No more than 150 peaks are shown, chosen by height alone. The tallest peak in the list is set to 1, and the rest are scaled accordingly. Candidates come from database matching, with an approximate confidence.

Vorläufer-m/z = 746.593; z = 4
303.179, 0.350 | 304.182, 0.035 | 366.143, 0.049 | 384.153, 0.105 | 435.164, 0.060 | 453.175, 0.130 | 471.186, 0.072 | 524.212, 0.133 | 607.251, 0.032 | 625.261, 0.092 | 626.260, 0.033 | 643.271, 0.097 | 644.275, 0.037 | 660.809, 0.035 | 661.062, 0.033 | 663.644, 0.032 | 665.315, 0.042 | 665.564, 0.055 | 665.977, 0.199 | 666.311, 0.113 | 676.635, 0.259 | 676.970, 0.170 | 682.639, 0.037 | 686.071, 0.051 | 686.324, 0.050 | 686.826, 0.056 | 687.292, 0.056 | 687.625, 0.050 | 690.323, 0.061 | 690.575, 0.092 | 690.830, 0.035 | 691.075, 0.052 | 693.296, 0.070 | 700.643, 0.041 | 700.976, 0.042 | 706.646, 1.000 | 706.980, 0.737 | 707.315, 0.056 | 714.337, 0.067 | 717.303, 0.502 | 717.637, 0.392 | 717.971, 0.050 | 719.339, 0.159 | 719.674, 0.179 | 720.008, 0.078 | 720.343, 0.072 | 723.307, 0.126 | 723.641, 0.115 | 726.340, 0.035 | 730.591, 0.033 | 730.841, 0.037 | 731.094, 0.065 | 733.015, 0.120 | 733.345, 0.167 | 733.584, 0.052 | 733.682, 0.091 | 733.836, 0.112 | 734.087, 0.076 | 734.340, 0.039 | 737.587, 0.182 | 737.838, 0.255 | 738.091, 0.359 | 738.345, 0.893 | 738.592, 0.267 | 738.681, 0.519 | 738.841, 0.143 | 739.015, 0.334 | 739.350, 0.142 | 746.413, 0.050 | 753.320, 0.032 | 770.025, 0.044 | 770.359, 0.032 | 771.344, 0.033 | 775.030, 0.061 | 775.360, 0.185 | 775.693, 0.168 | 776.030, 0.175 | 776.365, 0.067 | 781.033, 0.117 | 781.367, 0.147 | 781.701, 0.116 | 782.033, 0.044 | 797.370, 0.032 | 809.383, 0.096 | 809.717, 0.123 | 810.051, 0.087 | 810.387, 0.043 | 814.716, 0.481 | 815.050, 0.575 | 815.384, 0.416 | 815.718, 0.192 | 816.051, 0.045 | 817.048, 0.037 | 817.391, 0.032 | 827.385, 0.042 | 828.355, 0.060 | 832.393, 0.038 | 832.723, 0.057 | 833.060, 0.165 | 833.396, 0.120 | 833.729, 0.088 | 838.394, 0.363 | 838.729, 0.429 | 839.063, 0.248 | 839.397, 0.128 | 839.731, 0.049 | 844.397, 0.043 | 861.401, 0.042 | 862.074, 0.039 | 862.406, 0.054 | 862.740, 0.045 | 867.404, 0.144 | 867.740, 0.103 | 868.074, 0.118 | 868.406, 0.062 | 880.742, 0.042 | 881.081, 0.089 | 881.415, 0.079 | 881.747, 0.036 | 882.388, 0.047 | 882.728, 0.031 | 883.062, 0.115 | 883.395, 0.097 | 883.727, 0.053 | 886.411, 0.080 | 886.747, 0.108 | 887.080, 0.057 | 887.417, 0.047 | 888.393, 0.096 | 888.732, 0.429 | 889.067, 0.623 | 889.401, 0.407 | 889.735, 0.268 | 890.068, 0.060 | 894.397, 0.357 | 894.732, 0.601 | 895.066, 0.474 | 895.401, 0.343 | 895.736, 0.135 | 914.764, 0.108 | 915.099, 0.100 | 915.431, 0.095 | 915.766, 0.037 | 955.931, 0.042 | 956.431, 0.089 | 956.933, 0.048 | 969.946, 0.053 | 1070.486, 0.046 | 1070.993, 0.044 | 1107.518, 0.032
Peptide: [Gln->pyro-Glu]-QNTGSATQGPAYHGVNRTDEM[Oxidation]LHTDQR (90%)
Modifications: cyclisation to pyroglutamate on the N-terminus and oxidation on M21; Precursor neutral mass: 2982.343 Da
Annotation: 303.179 -> y2; 304.182 -> y2 isotope; 366.143 -> b4-H2O; 384.153 -> b4; 453.175 -> b5-H2O; 471.186 -> b5; 524.212 -> b6-H2O; 625.261 -> b7-H2O; 626.260 -> b7-H2O isotope; 643.271 -> b7; 644.275 -> b7 isotope; 690.323 -> y25 4+; 690.575 -> y25 4+ isotope; 690.830 -> y25 4+ 2nd isotope; 691.075 -> y25 4+ 3rd isotope; 719.339 -> y18 3+; 719.674 -> y18 3+ isotope; 720.008 -> y18 3+ 2nd isotope; 720.343 -> y18 3+ 3rd isotope; 730.591 -> precursor-CH4SO 4+; 730.841 -> precursor-CH4SO 4+ isotope; 731.094 -> precursor-CH4SO 4+ 2nd isotope; 738.345 -> y19 3+; 738.681 -> y19 3+ isotope; 739.015 -> y19 3+ 2nd isotope; 739.350 -> y19 3+ 3rd isotope; 753.320 -> b8-H2O; 781.033 -> y20 3+; 781.367 -> y20 3+ isotope; 781.701 -> y20 3+ 2nd isotope; 782.033 -> y20 3+ 3rd isotope; 814.716 -> y21 3+; 815.050 -> y21 3+ isotope; 815.384 -> y21 3+ 2nd isotope; 815.718 -> y21 3+ 3rd isotope; 828.355 -> b9; 838.394 -> y22 3+; 838.729 -> y22 3+ isotope; 839.063 -> y22 3+ 2nd isotope; 839.397 -> y22 3+ 3rd isotope; 844.397 -> y14 2+; 867.404 -> y23 3+; 867.740 -> y23 3+ isotope; 868.074 -> y23 3+ 2nd isotope; 868.406 -> y23 3+ 3rd isotope; 886.411 -> y24 3+; 886.747 -> y24 3+ isotope; 887.080 -> y24 3+ 2nd isotope; 887.417 -> y24 3+ 3rd isotope; 894.397 -> b25 3+; 894.732 -> b25 3+ isotope; 895.066 -> b25 3+ 2nd isotope; 895.401 -> b25 3+ 3rd isotope; 969.946 -> b19 2+

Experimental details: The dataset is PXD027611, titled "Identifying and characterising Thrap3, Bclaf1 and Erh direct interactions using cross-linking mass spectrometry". The sample is from Mus musculus. Endogenous BAF complex was immunoprecipitated with an anti-Arid1a antibody from mouse embryonic stem cell nuclear extracts and cross-linked on beads with the MS-cleavable cross-linker DSSO to map protein interaction surfaces. Several independent cross-linking experiments were analysed, revealing cross-links among co-purifying Thrap3, Bclaf1 and Erh. Sample conditions: strain: mouse embryonic stem cells; material: nuclear extract; treatment: DSSO cross-linking; extract: anti-ARID1A immunoprecipitation, high-pH reversed-phase fractionated. The peptides come from proteins digested with trypsin. The measurements used Orbitrap Fusion Lumos as the mass spectrometer and CID for fragmentation.